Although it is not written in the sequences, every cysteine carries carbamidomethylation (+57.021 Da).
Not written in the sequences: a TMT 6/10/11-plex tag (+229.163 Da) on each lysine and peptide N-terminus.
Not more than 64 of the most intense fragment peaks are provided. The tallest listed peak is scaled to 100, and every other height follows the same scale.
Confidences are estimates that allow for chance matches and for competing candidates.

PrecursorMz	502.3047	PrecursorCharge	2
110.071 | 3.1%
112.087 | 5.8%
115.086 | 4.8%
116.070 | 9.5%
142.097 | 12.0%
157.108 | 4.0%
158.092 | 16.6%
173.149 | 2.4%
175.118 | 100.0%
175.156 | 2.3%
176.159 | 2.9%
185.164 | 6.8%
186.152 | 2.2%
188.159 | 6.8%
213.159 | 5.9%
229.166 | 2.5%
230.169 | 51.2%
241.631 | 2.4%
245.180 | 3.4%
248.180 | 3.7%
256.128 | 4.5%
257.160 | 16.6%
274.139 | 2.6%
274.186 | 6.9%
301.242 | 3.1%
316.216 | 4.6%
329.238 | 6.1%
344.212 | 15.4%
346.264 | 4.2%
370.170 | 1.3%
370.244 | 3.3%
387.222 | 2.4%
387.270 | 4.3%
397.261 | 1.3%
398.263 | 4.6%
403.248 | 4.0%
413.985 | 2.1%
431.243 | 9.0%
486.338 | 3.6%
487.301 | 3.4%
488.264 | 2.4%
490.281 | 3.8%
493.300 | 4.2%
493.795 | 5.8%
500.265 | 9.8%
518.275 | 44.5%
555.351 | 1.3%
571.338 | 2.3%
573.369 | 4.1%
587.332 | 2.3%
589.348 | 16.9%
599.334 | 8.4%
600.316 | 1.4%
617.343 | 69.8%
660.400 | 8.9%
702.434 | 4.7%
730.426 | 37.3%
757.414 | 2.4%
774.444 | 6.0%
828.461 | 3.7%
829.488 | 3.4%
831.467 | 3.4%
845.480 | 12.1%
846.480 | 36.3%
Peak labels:
| m/z | ion |
|---|---|
| 175.118 | y1 +R |
| 274.186 | y2 +V |
| 387.270 | y3 +I |
| 486.338 | y4 +V |
| 573.369 | y5 +S |
| 660.400 | y6 +S |
| 344.212 | b1 +N |
| 431.243 | b2 +S |
| 518.275 | b3 +S |
| 617.343 | b4 +V |
| 730.426 | b5 +I |
| 829.488 | b6 +V |
| 157.108 | y1-H2O |
| 158.092 | y1-NH3 |
| 257.160 | y2-NH3 |
| 370.244 | y3-NH3 |
| 500.265 | b3-H2O |
| 599.334 | b4-H2O |
| 600.316 | b4-NH3 |
| 316.216 | a1 |
| 403.248 | a2 |
| 490.281 | a3 |
| 589.348 | a4 |
| 702.434 | a5 |
| 493.300 | precursor-H2O²⁺ |
| 493.795 | precursor-NH3²⁺ |
| 185.164 | int(VI-CO) |
| 213.159 | int(VI) |
| 256.128 | int(SSV-H2O) |
| 274.139 | int(SSV) |
| 387.222 | int(SSVI) |
| 112.087 | imm R-NH3 |
| 230.169 | tag ion |
Rank 1: NSSVIVR - 99%
Molecular formula: C40[13C]4H79N12[15N]O13
Calculated monoisotopic mass: 1002.6025 Da
Bonds covered: 6 of 6
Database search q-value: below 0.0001
Protein's organism: Mus musculus
Measured neutral mass: 1002.595 Da
Stretches of unproven order: none

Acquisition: Organism of origin: Mus musculus. Recorded for this sample: material: CD4+ T cell blasts; extract: streptavidin affinity purification; mixed: p110δ-AviTag vs control pull-down, unstimulated vs TCR-stimulated. Enzymatic digestion was performed using trypsin. The instrument was Q Exactive Plus, and the fragmentation method was HCD.